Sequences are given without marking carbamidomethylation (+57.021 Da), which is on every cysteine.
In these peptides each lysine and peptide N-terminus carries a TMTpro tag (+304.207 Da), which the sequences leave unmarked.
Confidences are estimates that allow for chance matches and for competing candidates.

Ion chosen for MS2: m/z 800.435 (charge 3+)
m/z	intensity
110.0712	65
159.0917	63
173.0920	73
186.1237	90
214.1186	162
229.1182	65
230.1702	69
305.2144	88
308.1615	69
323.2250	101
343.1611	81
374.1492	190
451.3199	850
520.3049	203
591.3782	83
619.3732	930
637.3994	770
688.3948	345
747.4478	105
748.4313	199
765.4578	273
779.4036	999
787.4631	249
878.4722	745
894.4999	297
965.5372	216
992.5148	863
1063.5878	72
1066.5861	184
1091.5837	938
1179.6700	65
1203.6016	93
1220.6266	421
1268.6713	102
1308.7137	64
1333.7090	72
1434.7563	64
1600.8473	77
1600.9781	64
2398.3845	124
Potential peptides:
#1 NTVCVNVELTAEQWK: high
PTMs: only the fixed ones; Intensity explained: 88%; Bonds covered: 13 of 14; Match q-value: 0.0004; Protein match: Kinesin-1 heavy chain (Kif5b, Q2PQA9); Location: 327-341; Species: Rattus norvegicus
What each peak is: b4 at 779.4036 | b7 at 1091.5837 | b3 at 619.3732 | b6 at 992.5148 | y1 at 451.3199 | y2 at 637.3994 | b5 at 878.4722 | b8 at 1220.6266 | y4 at 894.4999 | y3 at 765.4578 | y5 at 965.5372 | b2 at 520.3049 | y3-NH3 at 748.4313 | int(CVN) at 374.1492 | y6 at 1066.5861 | int(VN) at 214.1186 | y3-H2O at 747.4478 | b8-NH3 at 1203.6016 | int(VN-CO) at 186.1237 | cleaved tag at 305.2144 | a3 at 591.3782 | int(NVE) at 343.1611 | int(TA) at 173.0920 | a7 at 1063.5878 | b9 at 1333.7090 | y7 at 1179.6700 | int(VE) at 229.1182 | y8 at 1308.7137 | b10 at 1434.7563 | immonium W at 159.0917

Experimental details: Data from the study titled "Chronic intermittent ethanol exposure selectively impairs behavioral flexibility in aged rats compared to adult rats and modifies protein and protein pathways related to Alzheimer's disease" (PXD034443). Species of origin: Rattus norvegicus. Cleaved with trypsin. The mass spectrometer was Q Exactive HF.